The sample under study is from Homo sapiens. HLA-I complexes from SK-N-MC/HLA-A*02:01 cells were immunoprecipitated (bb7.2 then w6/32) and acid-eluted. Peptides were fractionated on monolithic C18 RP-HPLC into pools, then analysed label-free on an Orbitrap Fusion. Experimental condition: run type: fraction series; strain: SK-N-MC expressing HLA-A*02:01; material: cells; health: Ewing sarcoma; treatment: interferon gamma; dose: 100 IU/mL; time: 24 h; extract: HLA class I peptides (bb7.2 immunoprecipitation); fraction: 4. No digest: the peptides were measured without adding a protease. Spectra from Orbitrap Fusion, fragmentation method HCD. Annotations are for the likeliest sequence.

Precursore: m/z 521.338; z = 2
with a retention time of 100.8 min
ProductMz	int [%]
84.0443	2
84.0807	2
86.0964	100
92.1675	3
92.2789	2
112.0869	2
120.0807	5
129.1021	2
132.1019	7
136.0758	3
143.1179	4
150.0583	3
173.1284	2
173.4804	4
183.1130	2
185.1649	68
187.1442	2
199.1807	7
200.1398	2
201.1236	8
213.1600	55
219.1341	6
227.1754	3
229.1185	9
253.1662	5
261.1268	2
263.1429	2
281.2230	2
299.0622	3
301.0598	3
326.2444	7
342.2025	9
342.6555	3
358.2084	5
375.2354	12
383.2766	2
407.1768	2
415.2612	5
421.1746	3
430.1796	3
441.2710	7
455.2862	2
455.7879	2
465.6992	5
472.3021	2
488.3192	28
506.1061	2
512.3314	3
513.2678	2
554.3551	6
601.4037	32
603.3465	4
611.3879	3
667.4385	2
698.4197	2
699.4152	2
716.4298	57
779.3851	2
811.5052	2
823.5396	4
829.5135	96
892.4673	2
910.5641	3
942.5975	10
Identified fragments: y1 +L 132.1019, y2 +S 219.1341, y3 +R 375.2354, y4 +L 488.3192, y6 +EV 716.4298, b2 +LI 227.1754, b3 +V 326.2444, b4 +E 455.2862, b5 +V 554.3551, b6 +L 667.4385, b7 +R 823.5396, b8 +S 910.5641, b8++ 455.7879, y2-H2O 201.1236, y3-NH3 358.2084, y6-H2O 698.4197, a2 199.1807, precursor-H2O++ 512.3314, IV-CO internal 185.1649, IV internal 213.1600, VE internal 229.1185, IVE internal 342.2025, IVEV internal 441.2710, imm(E-H2O) 84.0443, imm(L/I) 86.0964, imm(R-NH3) 112.0869
Top hit: LIVEVLRSL, probability 98%
Modifications: none; Molecular formula: C48H88N12O13; Calculated mass: 1040.6594 Da; Bonds covered: 7 of 8; Protein's organism: Homo sapiens; Neutral mass: 1040.661 Da